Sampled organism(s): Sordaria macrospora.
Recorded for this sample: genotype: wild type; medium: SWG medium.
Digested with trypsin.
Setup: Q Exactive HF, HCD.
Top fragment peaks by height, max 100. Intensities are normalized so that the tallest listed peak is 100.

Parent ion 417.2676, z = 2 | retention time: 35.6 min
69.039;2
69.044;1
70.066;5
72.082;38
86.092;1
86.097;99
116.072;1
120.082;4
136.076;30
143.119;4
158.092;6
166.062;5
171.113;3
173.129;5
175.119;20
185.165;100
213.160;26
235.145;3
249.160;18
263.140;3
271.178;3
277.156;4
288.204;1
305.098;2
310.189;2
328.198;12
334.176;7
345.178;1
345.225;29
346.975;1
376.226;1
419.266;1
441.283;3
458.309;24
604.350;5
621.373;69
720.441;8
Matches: {"LVYIGLR": "99%"}
Chemical formula: C40H68N10O9; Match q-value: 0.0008; Organism: Sordaria macrospora; Precursor neutral mass: 832.521 Da; Order not fixed by the main ion series: none
Ions assigned:
y1: 175.119
y2: 288.204
y3: 345.225
y4: 458.309
y5: 621.373
y6: 720.441
b2: 213.160
b3: 376.226
y1-NH3: 158.092
y2-NH3: 271.178
y3-NH3: 328.198
y4-NH3: 441.283
y5-NH3: 604.350
a2: 185.165
internal-IG-CO: 143.119
internal-IG: 171.113
internal-VY-CO: 235.145
internal-YI-CO: 249.160
internal-VY: 263.140
internal-YI: 277.156
internal-YIG: 334.176
immonium V: 72.082
immonium L/I: 86.097
immonium Y: 136.076